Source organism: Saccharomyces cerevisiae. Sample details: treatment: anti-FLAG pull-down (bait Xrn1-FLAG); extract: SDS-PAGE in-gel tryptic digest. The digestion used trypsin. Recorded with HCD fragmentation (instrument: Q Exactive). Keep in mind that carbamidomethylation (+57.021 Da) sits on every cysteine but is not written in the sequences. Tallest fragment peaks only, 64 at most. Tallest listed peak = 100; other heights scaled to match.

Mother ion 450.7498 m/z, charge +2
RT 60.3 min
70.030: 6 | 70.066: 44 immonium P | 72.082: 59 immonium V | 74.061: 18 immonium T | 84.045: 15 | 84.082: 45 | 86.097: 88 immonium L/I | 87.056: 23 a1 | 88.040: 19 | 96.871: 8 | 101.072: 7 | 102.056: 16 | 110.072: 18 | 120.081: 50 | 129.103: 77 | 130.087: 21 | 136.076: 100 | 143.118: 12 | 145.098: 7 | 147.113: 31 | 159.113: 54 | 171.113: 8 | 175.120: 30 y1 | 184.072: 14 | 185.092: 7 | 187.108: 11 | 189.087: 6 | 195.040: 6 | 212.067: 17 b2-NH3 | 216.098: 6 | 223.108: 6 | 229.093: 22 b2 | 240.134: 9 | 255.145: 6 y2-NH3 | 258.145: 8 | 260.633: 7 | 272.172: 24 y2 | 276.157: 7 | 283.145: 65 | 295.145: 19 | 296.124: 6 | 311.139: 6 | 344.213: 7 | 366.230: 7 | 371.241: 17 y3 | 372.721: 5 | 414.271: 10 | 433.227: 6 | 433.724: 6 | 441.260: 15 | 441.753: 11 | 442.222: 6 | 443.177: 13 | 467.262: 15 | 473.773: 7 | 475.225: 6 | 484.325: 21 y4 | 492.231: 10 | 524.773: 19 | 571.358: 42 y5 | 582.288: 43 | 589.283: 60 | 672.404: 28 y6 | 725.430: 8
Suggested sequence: NNTSLVPR
Match probability: 0.99
Not ruled out: -
PTMs: none
Chemical formula: C37H65N13O13
Monoisotopic mass: 899.4825 Da
Mass error: +2.8 ppm
Explained intensity: 32%
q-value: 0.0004
Protein: Chitin synthase regulator SKT5 (SKT5, P34226)
Protein positions: 188-195
Taxon: Saccharomyces cerevisiae
Neutral mass: 899.485 Da
Stretches of unproven order: none